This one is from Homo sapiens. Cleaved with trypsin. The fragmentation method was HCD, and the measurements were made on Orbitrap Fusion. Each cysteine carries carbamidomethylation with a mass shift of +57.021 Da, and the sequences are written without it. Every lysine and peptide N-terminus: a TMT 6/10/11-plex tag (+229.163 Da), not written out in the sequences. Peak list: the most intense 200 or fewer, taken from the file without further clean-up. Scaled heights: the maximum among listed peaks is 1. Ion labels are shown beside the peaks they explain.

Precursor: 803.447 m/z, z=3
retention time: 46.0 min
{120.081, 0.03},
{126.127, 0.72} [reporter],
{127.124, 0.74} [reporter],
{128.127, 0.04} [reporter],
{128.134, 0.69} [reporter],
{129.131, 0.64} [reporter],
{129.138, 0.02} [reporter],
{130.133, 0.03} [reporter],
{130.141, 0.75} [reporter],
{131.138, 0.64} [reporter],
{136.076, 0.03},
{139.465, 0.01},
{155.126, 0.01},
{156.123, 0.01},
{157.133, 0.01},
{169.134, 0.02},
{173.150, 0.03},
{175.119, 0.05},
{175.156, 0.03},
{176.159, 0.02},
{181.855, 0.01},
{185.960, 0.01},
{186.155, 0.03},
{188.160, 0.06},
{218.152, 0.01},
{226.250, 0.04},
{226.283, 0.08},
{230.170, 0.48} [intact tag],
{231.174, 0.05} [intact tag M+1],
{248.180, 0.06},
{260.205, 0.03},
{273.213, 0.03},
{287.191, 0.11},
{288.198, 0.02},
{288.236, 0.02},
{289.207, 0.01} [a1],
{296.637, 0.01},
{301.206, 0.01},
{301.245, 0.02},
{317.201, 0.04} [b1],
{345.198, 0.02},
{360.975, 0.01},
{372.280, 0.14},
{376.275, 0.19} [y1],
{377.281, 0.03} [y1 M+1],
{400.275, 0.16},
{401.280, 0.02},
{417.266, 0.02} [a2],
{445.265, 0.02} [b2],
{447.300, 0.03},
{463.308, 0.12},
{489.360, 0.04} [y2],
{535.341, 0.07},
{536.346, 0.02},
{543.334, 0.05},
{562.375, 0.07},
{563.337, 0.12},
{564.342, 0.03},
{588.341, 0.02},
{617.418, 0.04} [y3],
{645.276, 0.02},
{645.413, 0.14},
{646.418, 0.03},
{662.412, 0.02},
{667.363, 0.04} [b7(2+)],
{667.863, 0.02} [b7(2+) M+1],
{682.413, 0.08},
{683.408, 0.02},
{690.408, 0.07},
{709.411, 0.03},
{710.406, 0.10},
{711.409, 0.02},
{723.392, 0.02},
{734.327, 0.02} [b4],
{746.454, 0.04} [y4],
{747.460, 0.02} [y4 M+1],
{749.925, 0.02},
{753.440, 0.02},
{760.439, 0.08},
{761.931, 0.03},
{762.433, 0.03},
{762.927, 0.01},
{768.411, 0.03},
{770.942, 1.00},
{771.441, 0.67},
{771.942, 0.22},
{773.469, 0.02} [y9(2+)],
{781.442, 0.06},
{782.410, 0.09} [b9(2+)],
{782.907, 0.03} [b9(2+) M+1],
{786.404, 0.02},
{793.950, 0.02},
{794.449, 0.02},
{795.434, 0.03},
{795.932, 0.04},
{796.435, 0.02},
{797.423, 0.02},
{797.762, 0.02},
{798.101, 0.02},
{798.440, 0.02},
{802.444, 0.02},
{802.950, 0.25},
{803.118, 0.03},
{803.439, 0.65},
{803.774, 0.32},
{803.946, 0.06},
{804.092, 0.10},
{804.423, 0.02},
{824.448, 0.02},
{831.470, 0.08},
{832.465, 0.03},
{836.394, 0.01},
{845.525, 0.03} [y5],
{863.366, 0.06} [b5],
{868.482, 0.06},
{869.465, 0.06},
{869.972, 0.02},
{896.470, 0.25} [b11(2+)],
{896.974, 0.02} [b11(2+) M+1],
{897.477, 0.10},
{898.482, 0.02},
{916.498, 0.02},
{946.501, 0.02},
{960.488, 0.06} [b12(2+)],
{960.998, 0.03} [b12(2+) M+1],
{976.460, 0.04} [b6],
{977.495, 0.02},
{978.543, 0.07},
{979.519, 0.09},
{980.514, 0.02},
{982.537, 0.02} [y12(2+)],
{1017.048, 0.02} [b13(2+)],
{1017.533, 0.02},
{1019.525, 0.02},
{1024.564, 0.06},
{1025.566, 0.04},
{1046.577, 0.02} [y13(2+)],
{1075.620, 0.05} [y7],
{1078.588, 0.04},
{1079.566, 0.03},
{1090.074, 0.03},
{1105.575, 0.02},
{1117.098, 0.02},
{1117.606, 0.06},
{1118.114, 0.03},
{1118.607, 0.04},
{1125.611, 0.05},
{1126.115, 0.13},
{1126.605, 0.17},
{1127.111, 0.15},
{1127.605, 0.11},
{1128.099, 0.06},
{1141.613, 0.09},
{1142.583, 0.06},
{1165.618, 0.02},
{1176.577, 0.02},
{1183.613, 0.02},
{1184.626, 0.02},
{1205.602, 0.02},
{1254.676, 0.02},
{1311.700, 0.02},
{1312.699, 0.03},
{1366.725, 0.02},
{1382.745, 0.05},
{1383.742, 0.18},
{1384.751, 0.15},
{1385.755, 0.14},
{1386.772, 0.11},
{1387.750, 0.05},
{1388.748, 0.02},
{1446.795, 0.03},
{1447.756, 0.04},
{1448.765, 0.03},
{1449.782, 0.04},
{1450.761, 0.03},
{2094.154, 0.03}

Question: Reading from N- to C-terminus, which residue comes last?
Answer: K, that is, lysine.

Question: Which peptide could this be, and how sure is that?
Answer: SQCEELKTEVEQLK (99%)

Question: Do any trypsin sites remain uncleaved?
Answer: n = 1; after K7.

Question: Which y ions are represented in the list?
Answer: y1, y2, y3, y4, y5, y7, y9, y12 and y13.

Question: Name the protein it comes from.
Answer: MORC family CW-type zinc finger protein 3 (MORC3, Q14149), residues 849 to 862.

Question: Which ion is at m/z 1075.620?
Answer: Identity of m/z 1075.620: y7 - the last 7 residues (TEVEQLK), charge 1+.